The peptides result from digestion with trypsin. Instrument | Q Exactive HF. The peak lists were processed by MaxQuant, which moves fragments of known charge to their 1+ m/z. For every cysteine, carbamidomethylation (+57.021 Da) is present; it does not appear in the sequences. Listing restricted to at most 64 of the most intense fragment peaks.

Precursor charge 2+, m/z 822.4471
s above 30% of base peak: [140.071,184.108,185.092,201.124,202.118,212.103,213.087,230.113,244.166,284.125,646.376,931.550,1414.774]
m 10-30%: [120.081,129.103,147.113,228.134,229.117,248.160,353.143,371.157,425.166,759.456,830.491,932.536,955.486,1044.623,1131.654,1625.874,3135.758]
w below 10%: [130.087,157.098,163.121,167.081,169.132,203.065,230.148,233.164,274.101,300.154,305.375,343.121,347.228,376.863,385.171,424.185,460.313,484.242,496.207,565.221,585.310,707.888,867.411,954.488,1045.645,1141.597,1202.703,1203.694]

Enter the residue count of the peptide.
Peptide length = 16 residues.

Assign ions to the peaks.
147.113 = y1 +K, 248.160 = y2 +T, 347.228 = y3 +V, 460.313 = y4 +L, 646.376 = y6 +GE, 759.456 = y7 +L, 830.491 = y8 +A, 931.550 = y9 +T, 1044.623 = y10 +L, 1131.654 = y11 +S, 1202.703 = y12 +A, 1414.774 = y14 +PD, 707.888 = y14^2+, 230.113 = b2 +QT, 129.103 = y1-18, 130.087 = y1-17, 230.148 = y2-18, 212.103 = b2-18, 213.087 = b2-17, 424.185 = b4-18, 425.166 = b4-17, 496.207 = b5-17, 867.411 = b9-18, 202.118 = a2, 201.124 = internal SL, 274.101 = internal DAS, 284.125 = internal PDA, 300.154 = internal LGE, 371.157 = internal PDAS, 385.171 = internal TPDA, 484.242 = internal PDASL

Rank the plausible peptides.
QTPDASLTALGELVTK (confidence 99%)

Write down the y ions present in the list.
y1, y2, y3, y4, y6, y7, y8, y9, y10, y11, y12 and y14.

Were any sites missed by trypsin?
None.